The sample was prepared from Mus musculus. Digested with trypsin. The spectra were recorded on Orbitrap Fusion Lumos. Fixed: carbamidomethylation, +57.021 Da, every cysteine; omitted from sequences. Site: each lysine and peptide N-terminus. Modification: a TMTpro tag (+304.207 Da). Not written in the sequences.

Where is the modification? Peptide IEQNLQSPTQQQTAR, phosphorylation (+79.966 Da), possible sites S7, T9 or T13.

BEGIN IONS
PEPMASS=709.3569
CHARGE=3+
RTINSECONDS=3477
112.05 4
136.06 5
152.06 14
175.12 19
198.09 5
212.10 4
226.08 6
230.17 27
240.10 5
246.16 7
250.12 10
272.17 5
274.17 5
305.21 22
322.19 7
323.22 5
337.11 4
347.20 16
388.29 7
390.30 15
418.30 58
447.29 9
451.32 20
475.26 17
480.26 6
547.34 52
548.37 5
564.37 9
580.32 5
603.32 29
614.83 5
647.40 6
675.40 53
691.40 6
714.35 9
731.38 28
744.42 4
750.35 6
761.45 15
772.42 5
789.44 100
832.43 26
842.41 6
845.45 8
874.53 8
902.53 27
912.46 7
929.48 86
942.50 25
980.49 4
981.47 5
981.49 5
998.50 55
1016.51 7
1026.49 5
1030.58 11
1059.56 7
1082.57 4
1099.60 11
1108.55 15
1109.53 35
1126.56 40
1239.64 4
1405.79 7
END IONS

The site of modification is S7; the peptide is IEQNLQS(+79.97)PTQQQTAR. S7 fits y7 at 832.43 and y8 at 929.48; the alternative, T9, fails to. The ions y5 at 603.32, y6 at 731.38 and y8 at 929.48 fit S7 and not T13.

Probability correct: 99%
Assignments: y1 175.12; y2 246.16; y3 347.20; y4 475.26; y5 603.32; y6 731.38; y7 832.43; y8 929.48; b1 418.30; b2 547.34; b3 675.40; b4 789.44; b5 902.53; b6 1030.58; y6-NH3 714.35; y8-NH3 912.46; y9-H3PO4 998.50; y10-H3PO4 1126.56; y11-H3PO4 1239.64; b4-NH3 772.42; b7-H3PO4 1099.60; a1 390.30; a3 647.40; a4 761.45; a5 874.53; tag ion 305.21